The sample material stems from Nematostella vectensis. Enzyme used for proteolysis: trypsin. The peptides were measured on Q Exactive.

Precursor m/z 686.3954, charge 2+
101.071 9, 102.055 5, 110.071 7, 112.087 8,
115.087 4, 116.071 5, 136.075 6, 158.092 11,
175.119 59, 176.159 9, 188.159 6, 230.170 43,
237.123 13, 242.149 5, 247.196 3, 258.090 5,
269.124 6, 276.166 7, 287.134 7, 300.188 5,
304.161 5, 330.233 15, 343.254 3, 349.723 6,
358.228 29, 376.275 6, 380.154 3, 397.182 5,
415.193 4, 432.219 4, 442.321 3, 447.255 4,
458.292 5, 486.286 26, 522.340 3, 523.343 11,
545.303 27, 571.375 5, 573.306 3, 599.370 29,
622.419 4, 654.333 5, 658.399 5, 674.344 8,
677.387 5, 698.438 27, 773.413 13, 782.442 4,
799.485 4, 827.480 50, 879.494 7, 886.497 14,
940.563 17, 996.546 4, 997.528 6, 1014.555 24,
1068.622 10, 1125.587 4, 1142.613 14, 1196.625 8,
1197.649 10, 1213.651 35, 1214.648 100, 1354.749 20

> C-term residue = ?
R = arginine.

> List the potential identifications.
(tmt)-QQLVELQER
Match probability: 99%
Other possibilities: none found

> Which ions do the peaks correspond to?
101.071	imm Q
102.055	imm E
112.087	imm R-NH3
158.092	y1-NH3
175.119	y1
230.170	whole tag
242.149	internal QL
287.134	y2-NH3
304.161	y2
330.233	a1
358.228	b1
415.193	y3-NH3
432.219	y3
458.292	a2
486.286	b2
545.303	y4
571.375	a3
599.370	b3
674.344	y5
677.387	p-H2O^2
698.438	b4
773.413	y6
799.485	a5
827.480	b5
886.497	y7
940.563	b6
996.546	y8-H2O
997.528	y8-NH3
1014.555	y8
1068.622	b7

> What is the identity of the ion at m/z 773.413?
At m/z 773.413: y6, corresponding to the last 6 residues (VELQER), charge 1+.

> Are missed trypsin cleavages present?
None were missed.

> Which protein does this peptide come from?
Protein phosphatase 1 regulatory subunit 21 (NEMVEDRAFT_v1g165225, A7S1B5), residues 134 to 142.